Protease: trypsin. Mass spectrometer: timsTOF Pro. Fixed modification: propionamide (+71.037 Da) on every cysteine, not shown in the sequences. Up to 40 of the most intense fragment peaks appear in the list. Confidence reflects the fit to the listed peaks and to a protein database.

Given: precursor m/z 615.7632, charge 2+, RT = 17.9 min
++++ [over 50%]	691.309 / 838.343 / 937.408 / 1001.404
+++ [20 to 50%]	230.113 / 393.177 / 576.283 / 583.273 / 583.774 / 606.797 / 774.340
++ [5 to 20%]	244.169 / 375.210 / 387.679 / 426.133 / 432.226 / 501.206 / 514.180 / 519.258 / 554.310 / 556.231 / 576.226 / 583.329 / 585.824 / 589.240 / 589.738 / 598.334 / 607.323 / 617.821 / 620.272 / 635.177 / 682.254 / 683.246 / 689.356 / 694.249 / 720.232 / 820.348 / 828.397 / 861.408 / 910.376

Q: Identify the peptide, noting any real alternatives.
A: TQYM(ox)DGSGMPK [99%]

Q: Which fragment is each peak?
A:
1001.404 y9
937.408 y9-CH4SO
838.343 y8
691.309 y7
576.283 y6
393.177 b3
774.340 y8-CH4SO
230.113 b2
556.231 y10-H2O 2+
694.249 b6-H2O
375.210 y3
244.169 y2
426.133 int YM(ox)D
519.258 y5
432.226 y4
501.206 y9 2+

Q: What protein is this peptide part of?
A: Calcium/calmodulin-dependent protein kinase type II subunit delta (CAMK2D, Q13557), residues 435 to 445.